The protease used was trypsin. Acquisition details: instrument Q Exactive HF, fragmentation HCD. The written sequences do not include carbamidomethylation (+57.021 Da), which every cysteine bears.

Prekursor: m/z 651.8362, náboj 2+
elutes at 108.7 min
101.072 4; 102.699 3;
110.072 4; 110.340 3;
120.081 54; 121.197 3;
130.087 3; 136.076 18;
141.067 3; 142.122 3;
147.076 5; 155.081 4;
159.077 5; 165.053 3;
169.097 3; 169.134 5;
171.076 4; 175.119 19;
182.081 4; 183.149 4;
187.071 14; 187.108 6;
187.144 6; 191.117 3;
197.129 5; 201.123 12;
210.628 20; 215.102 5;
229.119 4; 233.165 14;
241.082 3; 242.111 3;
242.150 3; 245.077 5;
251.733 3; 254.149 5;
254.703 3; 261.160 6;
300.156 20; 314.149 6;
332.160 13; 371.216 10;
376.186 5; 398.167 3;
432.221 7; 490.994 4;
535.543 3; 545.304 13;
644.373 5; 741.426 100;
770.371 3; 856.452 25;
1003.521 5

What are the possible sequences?
ADLFDPVIQER
Posterior probability: 99%
Next best: none

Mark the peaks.
101.072 = immonium Q | 120.081 = immonium F | 159.077 = a2 | 169.134 = internal PV-CO | 175.119 = y1 | 187.071 = b2 | 197.129 = internal PV | 201.123 = internal DL-CO | 229.119 = internal DL | 233.165 = internal LF-CO | 242.150 = internal IQ | 261.160 = internal LF | 300.156 = b3 | 371.216 = y6++ | 376.186 = internal DLF | 432.221 = y3 | 545.304 = y4 | 644.373 = y5 | 741.426 = y6 | 856.452 = y7 | 1003.521 = y8